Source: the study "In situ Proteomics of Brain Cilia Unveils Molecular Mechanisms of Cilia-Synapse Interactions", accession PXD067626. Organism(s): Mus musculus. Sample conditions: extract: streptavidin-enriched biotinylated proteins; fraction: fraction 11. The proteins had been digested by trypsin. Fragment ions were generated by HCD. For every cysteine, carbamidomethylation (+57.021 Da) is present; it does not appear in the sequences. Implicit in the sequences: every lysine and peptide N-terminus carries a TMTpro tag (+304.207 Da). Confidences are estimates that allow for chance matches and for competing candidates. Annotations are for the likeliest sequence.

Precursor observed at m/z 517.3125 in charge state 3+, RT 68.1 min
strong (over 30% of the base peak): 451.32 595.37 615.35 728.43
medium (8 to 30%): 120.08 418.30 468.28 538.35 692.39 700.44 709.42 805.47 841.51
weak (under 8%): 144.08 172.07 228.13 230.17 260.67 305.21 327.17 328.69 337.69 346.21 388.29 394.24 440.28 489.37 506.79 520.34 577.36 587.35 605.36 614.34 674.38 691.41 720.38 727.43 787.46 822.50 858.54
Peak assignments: 451.32: y1 | 538.35: y2 | 595.37: y3 | 709.42: y4 | 822.50: y5 | 468.28: b1 | 615.35: b2 | 728.43: b3 | 841.51: b4 | 520.34: y2-H2O | 260.67: y2-H2O++ | 577.36: y3-H2O | 691.41: y4-H2O | 692.39: y4-NH3 | 346.21: y4-H2O++ | 805.47: y5-NH3 | 440.28: a1 | 587.35: a2 | 700.44: a3 | 144.08: internal NG-CO | 172.07: internal NG | 228.13: internal LN | 120.08: F immonium | 305.21: intact tag
Interpretation: YFILNGSK [0.99]
PTMs: only the fixed ones
Molecular formula: C61[13C]14H118N12[15N]4O18
Calculated mass: 1548.9161 Da
Explained intensity: 86%
Bonds covered: 7 of 7
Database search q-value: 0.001
Precursor neutral mass: 1548.916 Da
Residues the ladder does not order: none